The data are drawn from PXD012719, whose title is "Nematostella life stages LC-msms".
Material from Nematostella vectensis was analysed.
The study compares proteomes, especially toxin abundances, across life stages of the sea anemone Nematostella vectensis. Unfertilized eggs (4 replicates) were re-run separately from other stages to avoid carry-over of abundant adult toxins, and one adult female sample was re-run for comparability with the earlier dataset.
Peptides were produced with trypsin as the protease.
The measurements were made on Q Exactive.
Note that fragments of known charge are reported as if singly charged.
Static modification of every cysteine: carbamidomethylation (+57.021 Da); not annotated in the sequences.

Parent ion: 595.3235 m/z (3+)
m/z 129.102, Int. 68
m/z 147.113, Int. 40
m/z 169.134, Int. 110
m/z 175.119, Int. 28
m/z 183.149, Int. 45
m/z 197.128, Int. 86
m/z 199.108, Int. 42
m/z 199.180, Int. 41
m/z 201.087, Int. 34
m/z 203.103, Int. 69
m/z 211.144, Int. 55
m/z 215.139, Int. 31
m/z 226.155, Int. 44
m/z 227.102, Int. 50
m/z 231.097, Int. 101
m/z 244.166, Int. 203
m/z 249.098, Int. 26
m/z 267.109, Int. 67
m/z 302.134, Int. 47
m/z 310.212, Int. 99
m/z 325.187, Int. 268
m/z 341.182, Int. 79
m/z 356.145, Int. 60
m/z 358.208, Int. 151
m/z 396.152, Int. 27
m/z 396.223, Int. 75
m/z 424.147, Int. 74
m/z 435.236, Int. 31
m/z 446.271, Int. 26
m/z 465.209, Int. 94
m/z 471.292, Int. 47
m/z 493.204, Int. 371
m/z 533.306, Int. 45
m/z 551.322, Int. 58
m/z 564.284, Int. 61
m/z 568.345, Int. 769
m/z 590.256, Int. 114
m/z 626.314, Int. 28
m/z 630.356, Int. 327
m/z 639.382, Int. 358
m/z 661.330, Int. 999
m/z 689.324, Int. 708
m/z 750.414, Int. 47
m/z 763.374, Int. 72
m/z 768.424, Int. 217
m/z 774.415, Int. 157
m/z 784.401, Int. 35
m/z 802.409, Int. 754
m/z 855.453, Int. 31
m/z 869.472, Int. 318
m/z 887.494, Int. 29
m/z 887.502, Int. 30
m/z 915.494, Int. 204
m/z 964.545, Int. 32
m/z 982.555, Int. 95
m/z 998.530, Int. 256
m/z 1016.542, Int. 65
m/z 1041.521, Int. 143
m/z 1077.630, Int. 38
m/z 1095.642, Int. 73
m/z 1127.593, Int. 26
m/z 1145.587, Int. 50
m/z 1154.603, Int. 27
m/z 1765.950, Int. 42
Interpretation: IRLEVEDEGIPSTAVR (0.90)
Calculated mass: 1782.9476 Da; Mass error: +0.6 ppm; Bonds covered: 6 of 15; Protein: Protein kinase domain-containing protein (NEMVEDRAFT_v1g228964, A7RXS1); Location: 35-50
Fragment matches:
m/z 129.102, Int. 68 [?]
m/z 147.113, Int. 40 [?]
m/z 169.134, Int. 110 [?]
m/z 175.119, Int. 28 [y1]
m/z 183.149, Int. 45 [?]
m/z 197.128, Int. 86 [?]
m/z 199.108, Int. 42 [?]
m/z 199.180, Int. 41 [?]
m/z 201.087, Int. 34 [?]
m/z 203.103, Int. 69 [?]
m/z 211.144, Int. 55 [?]
m/z 215.139, Int. 31 [?]
m/z 226.155, Int. 44 [?]
m/z 227.102, Int. 50 [?]
m/z 231.097, Int. 101 [?]
m/z 244.166, Int. 203 [?]
m/z 249.098, Int. 26 [?]
m/z 267.109, Int. 67 [?]
m/z 302.134, Int. 47 [?]
m/z 310.212, Int. 99 [?]
m/z 325.187, Int. 268 [?]
m/z 341.182, Int. 79 [?]
m/z 356.145, Int. 60 [?]
m/z 358.208, Int. 151 [?]
m/z 396.152, Int. 27 [?]
m/z 396.223, Int. 75 [?]
m/z 424.147, Int. 74 [?]
m/z 435.236, Int. 31 [?]
m/z 446.271, Int. 26 [y4]
m/z 465.209, Int. 94 [?]
m/z 471.292, Int. 47 [?]
m/z 493.204, Int. 371 [?]
m/z 533.306, Int. 45 [y5]
m/z 551.322, Int. 58 [?]
m/z 564.284, Int. 61 [?]
m/z 568.345, Int. 769 [?]
m/z 590.256, Int. 114 [?]
m/z 626.314, Int. 28 [?]
m/z 630.356, Int. 327 [y6]
m/z 639.382, Int. 358 [?]
m/z 661.330, Int. 999 [b12-NH3(2+)]
m/z 689.324, Int. 708 [?]
m/z 750.414, Int. 47 [?]
m/z 763.374, Int. 72 [?]
m/z 768.424, Int. 217 [?]
m/z 774.415, Int. 157 [?]
m/z 784.401, Int. 35 [?]
m/z 802.409, Int. 754 [?]
m/z 855.453, Int. 31 [b7]
m/z 869.472, Int. 318 [?]
m/z 887.494, Int. 29 [?]
m/z 887.502, Int. 30 [?]
m/z 915.494, Int. 204 [?]
m/z 964.545, Int. 32 [?]
m/z 982.555, Int. 95 [?]
m/z 998.530, Int. 256 [?]
m/z 1016.542, Int. 65 [?]
m/z 1041.521, Int. 143 [b9]
m/z 1077.630, Int. 38 [?]
m/z 1095.642, Int. 73 [?]
m/z 1127.593, Int. 26 [?]
m/z 1145.587, Int. 50 [?]
m/z 1154.603, Int. 27 [b10]
m/z 1765.950, Int. 42 [?]